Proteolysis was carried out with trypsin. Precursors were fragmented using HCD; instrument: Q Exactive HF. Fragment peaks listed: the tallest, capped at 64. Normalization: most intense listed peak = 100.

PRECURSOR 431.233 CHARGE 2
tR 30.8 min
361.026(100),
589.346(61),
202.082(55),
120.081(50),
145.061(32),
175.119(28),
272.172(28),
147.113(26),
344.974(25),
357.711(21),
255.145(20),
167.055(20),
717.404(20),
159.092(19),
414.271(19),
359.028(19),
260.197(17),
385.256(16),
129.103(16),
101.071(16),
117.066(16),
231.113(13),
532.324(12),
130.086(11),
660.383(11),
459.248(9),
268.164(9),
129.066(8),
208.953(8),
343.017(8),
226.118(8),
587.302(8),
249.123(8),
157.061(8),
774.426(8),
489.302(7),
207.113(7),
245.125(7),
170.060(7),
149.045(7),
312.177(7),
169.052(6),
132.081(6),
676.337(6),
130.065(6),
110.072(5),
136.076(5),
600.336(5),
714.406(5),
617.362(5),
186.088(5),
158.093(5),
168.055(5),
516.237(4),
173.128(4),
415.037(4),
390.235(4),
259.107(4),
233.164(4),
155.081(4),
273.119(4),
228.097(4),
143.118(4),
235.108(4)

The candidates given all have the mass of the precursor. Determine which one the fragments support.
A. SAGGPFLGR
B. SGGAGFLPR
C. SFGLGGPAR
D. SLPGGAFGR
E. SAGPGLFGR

Candidate B: SGGAGFLPR. The b and y ions that match come to 4 for A, 11 for B, 3 for C, 2 for D and 2 for E.

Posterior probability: 99%
Peak assignments: internal GA-CO = 101.071; a(2) = 117.066; immonium F = 120.081; internal GA = 129.066; b(2) = 145.061; y(1)-NH3 = 158.093; y(1) = 175.119; internal GGA = 186.088; b(3) = 202.082; a(4) = 245.125; y(2)-NH3 = 255.145; y(2) = 272.172; b(4) = 273.119; y(3) = 385.256; y(4) = 532.324; y(5) = 589.346; y(6) = 660.383; y(7) = 717.404; y(8) = 774.426